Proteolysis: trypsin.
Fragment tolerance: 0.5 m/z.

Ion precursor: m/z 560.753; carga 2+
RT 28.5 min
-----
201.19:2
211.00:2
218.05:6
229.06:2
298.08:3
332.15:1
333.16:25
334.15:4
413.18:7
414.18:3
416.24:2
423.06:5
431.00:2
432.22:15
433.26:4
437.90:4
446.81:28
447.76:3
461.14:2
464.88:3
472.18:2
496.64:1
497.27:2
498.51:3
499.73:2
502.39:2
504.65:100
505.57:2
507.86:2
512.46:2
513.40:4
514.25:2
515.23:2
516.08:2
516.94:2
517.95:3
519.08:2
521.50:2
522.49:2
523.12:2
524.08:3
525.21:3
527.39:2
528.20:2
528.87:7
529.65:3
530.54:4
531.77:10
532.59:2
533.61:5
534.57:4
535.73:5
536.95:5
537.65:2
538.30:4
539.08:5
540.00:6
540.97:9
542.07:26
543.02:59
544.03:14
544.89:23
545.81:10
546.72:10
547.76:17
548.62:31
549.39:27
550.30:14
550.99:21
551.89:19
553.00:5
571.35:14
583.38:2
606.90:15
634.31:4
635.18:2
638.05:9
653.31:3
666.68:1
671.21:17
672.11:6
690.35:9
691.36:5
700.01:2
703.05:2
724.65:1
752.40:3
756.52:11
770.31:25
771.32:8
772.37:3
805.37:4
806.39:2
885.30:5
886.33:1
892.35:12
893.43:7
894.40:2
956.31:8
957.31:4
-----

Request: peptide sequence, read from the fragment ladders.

The precursor ion (m/z 560.753, charge 2+) has a neutral mass of 1119.491 Da.

y-ion ladder, read starting at the C-terminus, from H2O plus a proton (19.018):
y2 218.05: +199.03 = a gap that could be A + K/Q
y3 333.16: +115.11 = D
y4 432.22: +99.06 = V
y6 690.35: +258.13 = a mass that would fit E + E
y7 805.37: +115.02 = D
y8 892.35: +86.98 = S
Delta (MH+ - last y): 228.15 = a gap that could be D + L/I, or E + V, or M + P, or N + N

These steps get as far as [228.15]SD[258.13]VD[199.03], leaving the gaps open.

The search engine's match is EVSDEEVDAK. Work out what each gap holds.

EV accounts for the 228.15 gap (calc. 228.111).
EE accounts for the 258.13 gap (calc. 258.085).
AK accounts for the 199.03 gap (calc. 199.132).
Calculated mass 1119.493 Da; observed 1119.491 Da.

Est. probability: 99%
Peaks accounted for: 211.00 is b2-H2O, 218.05 is y2, 298.08 is b3-H2O, 333.16 is y3, 413.18 is b4-H2O, 432.22 is y4, 433.26 is y4 13C, 446.81 is y8 2+, 542.07 is b5-H2O, 671.21 is b6-H2O, 672.11 is b6-H2O 13C, 690.35 is y6, 691.36 is y6 13C, 770.31 is b7-H2O, 771.32 is b7-H2O 13C, 805.37 is y7, 806.39 is y7 13C, 885.30 is b8-H2O, 886.33 is b8-H2O 13C, 892.35 is y8, 893.43 is y8 13C, 956.31 is b9-H2O, 957.31 is b9-H2O 13C